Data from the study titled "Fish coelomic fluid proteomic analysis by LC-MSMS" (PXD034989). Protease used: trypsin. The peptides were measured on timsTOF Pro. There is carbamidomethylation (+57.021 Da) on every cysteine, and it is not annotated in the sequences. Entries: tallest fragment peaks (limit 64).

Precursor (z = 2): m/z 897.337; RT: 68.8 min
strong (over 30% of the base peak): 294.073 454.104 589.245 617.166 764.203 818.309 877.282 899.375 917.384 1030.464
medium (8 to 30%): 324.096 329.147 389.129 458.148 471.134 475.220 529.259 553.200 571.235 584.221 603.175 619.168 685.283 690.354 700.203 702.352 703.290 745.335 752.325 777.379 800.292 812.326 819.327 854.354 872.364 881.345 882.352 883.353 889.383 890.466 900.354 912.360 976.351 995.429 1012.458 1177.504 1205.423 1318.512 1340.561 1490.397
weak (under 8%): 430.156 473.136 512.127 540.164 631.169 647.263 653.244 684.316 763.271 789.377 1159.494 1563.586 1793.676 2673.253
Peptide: GDDTSLNDVIM[Oxidation]YCCD (prob. 0.99)
Modifications: oxidation on M11
Formula: C70H108N18O31S3
Monoisotopic mass: 1792.6590 Da
Matched intensity: 71%
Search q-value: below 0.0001
Marked peaks:
294.073	y2
329.147	int(NDV)
389.129	b4
454.104	y3
458.148	b5-18
471.134	int(M[Oxidation]YC)
475.220	int(DVIM[Oxidation])
571.235	b6-18
584.221	int(IM[Oxidation]YC)
589.245	b6
617.166	y4
631.169	int(M[Oxidation]YCC)
685.283	b7-18
700.203	y5-64
703.290	b7
764.203	y5
800.292	b8-18
818.309	b8
877.282	y6
889.383	a9
899.375	b9-18
900.354	b9-17
912.360	y7-64
917.384	b9
976.351	y7
1012.458	b10-18
1030.464	b10
1159.494	b11-18
1177.504	b11
1205.423	y9
1318.512	y10
1340.561	b12